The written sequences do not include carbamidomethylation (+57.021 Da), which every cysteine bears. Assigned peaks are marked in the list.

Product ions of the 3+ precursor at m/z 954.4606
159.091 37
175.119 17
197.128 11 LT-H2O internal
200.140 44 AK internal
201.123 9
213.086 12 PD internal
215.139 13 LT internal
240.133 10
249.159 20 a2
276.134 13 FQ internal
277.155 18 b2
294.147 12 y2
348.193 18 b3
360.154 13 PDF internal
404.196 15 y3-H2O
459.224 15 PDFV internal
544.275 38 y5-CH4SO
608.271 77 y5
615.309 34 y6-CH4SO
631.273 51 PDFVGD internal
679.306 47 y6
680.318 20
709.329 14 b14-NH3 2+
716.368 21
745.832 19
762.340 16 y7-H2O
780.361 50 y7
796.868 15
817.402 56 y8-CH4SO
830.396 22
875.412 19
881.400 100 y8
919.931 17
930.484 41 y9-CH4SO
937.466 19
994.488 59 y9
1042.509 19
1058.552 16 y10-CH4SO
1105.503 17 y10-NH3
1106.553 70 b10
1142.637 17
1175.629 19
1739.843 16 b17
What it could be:
  IYAKPDFVGDPSSGGTFQLTTAGEQM[Oxidation]K - 0.90
Formula: C126H193N31O43S
Explained intensity: 76%
Measured neutral mass: 2860.360 Da

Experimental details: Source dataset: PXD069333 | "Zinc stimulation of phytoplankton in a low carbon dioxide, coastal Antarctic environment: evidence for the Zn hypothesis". Recorded for this sample: organism: marine phytoplankton community (marine metagenome); material: seawater particulate biomass on GFF filter; setting: coastal Antarctic surface ocean, shipboard incubation. Proteolysis was carried out with trypsin. Note that the instrument was Orbitrap Fusion.